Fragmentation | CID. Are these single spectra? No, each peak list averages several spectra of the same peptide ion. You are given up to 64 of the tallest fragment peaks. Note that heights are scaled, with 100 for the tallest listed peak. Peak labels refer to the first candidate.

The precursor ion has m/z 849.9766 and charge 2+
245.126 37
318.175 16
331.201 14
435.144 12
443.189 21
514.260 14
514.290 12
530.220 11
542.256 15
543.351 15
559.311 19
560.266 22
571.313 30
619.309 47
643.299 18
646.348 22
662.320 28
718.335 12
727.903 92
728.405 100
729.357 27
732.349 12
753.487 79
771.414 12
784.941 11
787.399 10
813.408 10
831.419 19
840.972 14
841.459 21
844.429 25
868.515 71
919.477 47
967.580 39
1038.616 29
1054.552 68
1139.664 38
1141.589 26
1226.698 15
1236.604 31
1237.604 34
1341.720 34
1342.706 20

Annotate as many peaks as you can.
245.126 -> b2; 331.201 -> y3; 542.256 -> b5-18; 543.351 -> y5; 560.266 -> b5; 643.299 -> b6-18; 727.903 -> y14(2+); 728.405 -> y14(2+) M+1; 732.349 -> b7; 753.487 -> y7; 813.408 -> b8-18; 831.419 -> b8; 841.459 -> precursor-17(2+); 868.515 -> y8; 967.580 -> y9; 1038.616 -> y10; 1139.664 -> y11; 1226.698 -> y12; 1341.720 -> y13; 1342.706 -> y13 M+1

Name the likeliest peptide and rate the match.
MLIN[+0.9840]STAVDPLVLGVR (99%)

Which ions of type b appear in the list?
b2, b5, b7 and b8.

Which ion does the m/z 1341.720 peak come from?
That's y13 at m/z 1341.720, in other words the last 13 residues (NSTAVDPLVLGVR), charge 1+.